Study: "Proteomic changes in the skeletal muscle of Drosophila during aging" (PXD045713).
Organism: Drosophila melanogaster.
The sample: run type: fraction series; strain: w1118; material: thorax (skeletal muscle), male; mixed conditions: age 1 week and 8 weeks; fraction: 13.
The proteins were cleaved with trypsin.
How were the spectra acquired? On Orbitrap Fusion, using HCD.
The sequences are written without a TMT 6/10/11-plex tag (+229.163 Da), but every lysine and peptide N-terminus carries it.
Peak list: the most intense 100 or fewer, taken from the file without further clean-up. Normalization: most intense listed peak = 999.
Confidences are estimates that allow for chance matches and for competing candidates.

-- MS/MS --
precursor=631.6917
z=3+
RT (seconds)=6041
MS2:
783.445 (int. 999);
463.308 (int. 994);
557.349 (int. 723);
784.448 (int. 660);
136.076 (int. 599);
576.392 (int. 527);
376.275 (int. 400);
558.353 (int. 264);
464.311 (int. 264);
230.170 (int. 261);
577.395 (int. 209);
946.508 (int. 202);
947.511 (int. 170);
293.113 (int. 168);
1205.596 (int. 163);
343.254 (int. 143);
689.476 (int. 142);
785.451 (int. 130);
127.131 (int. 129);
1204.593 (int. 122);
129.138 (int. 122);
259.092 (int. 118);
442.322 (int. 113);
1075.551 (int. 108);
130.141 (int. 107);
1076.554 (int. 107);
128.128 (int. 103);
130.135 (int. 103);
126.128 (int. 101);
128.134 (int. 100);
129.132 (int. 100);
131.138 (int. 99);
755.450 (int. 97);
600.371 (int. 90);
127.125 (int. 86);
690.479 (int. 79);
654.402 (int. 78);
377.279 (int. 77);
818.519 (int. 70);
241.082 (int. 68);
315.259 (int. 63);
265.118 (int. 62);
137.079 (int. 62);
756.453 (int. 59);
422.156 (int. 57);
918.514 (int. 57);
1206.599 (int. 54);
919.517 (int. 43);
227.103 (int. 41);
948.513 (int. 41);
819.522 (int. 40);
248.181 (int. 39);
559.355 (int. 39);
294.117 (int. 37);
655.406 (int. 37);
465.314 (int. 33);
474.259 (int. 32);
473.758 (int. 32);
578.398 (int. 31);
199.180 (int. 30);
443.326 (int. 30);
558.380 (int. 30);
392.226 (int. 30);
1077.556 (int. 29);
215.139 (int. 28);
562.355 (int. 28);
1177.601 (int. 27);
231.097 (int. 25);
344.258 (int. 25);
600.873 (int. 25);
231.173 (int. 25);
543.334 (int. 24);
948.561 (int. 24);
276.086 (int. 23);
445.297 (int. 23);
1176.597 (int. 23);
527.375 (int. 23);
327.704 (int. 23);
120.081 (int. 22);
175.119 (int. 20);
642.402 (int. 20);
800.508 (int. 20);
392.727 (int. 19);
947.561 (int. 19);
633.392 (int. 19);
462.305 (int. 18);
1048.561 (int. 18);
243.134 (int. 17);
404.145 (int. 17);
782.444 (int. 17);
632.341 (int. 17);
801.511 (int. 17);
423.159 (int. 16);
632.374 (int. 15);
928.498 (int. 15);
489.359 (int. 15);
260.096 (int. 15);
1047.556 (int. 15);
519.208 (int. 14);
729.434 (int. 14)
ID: IVDPEYEELLSK, firm, 99%
Theoretical neutral mass: 1892.0548 Da | Precursor mass error: -0.8 ppm | Intensity explained: 94% | Bond coverage: 11 of 11 | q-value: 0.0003 | Neutral mass: 1892.053 Da | Order not shown by the fragments: none
Peak annotations:
mz,ion
126.128,reporter
127.125,reporter
127.131,reporter
128.128,reporter
128.134,reporter
129.132,reporter
129.138,reporter
130.135,reporter
130.141,reporter
131.138,reporter
136.076,immonium Y
137.079,immonium Y M+1
215.139,internal EL-28
227.103,internal PE
230.170,tag ion
231.097,internal EE-28
231.173,tag ion M+1
241.082,internal EE-18
243.134,internal EL
259.092,internal EE
260.096,internal EE M+1
265.118,internal EY-28
293.113,internal EY
294.117,internal EY M+1
315.259,a1
343.254,b1
344.258,b1 M+1
376.275,y1
377.279,y1 M+1
404.145,internal EYE-18
422.156,internal EYE
423.159,internal EYE M+1
442.322,b2
443.326,b2 M+1
445.297,y2-18
463.308,y2
464.311,y2 M+1
465.314,y2 M+2
519.208,internal PEYE
557.349,b3
558.353,b3 M+1
558.380,y3-18
559.355,b3 M+2
576.392,y3
577.395,y3 M+1
578.398,y3 M+2
654.402,b4
655.406,b4 M+1
689.476,y4
690.479,y4 M+1
755.450,a5
756.453,a5 M+1
783.445,b5
784.448,b5 M+1
785.451,b5 M+2
800.508,y5-18
801.511,y5-18 M+1
818.519,y5
819.522,y5 M+1
918.514,a6
919.517,a6 M+1
928.498,b6-18
946.508,b6
947.511,b6 M+1
947.561,y6
948.513,b6 M+2
1047.556,a7
1048.561,a7 M+1
1075.551,b7
1076.554,b7 M+1
1077.556,b7 M+2
1176.597,a8
1177.601,a8 M+1
1204.593,b8
1205.596,b8 M+1
1206.599,b8 M+2